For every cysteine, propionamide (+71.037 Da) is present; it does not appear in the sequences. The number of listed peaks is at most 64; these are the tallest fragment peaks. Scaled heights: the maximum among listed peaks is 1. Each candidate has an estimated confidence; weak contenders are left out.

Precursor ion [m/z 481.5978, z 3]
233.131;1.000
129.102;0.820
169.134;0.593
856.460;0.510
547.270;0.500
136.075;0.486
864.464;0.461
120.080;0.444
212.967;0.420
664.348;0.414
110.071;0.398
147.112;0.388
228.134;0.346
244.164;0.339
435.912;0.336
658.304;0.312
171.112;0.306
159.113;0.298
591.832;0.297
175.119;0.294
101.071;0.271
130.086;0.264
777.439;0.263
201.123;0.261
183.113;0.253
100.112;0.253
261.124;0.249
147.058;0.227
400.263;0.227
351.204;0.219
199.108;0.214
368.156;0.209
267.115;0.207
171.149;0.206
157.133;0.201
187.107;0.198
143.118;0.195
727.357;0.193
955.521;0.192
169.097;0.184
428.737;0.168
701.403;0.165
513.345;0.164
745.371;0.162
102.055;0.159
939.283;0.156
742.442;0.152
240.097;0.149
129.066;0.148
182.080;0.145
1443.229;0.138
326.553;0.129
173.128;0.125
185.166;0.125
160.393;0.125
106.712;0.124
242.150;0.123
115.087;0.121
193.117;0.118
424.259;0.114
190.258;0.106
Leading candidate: M[Oxidation]IGAVVDNNLRPK [0.99]
Chemical formula: C61H107N19O19S | Calculated monoisotopic mass: 1441.7711 Da | Explained intensity: 31% | Cleavages seen: 7 of 12 | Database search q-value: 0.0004 | Protein's organism: Bos taurus | Measured neutral mass: 1441.772 Da
Identified fragments:
233.131;1.000 "a2"
129.102;0.820 "y1-H2O"
169.134;0.593 "unknown"
856.460;0.510 "y7"
547.270;0.500 "unknown"
136.075;0.486 "unknown"
864.464;0.461 "unknown"
120.080;0.444 "unknown"
212.967;0.420 "unknown"
664.348;0.414 "unknown"
110.071;0.398 "unknown"
147.112;0.388 "y1"
228.134;0.346 "int GAV"
244.164;0.339 "y2"
435.912;0.336 "unknown"
658.304;0.312 "unknown"
171.112;0.306 "unknown"
159.113;0.298 "unknown"
591.832;0.297 "y11++"
175.119;0.294 "unknown"
101.071;0.271 "unknown"
130.086;0.264 "y1-NH3"
777.439;0.263 "unknown"
201.123;0.261 "unknown"
183.113;0.253 "unknown"
100.112;0.253 "unknown"
261.124;0.249 "b2"
147.058;0.227 "unknown"
400.263;0.227 "y3"
351.204;0.219 "unknown"
199.108;0.214 "unknown"
368.156;0.209 "unknown"
267.115;0.207 "unknown"
171.149;0.206 "unknown"
157.133;0.201 "unknown"
187.107;0.198 "unknown"
143.118;0.195 "unknown"
727.357;0.193 "unknown"
955.521;0.192 "y8"
169.097;0.184 "unknown"
428.737;0.168 "y7++"
701.403;0.165 "unknown"
513.345;0.164 "y4"
745.371;0.162 "unknown"
102.055;0.159 "unknown"
939.283;0.156 "unknown"
742.442;0.152 "unknown"
240.097;0.149 "unknown"
129.066;0.148 "unknown"
182.080;0.145 "unknown"
1443.229;0.138 "unknown"
326.553;0.129 "unknown"
173.128;0.125 "unknown"
185.166;0.125 "unknown"
160.393;0.125 "unknown"
106.712;0.124 "unknown"
242.150;0.123 "int IGA"
115.087;0.121 "unknown"
193.117;0.118 "unknown"
424.259;0.114 "unknown"
190.258;0.106 "unknown"

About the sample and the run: Organism of origin: Bos taurus. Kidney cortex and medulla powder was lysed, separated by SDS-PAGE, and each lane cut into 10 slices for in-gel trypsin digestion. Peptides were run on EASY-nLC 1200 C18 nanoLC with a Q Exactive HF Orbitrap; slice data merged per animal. The sample: strain: German Holstein; material: kidney cortex and medulla; medium: total mixed ration, 15% crude protein. Proteins were subjected to digestion with trypsin. Mass spectrometer: Q Exactive HF.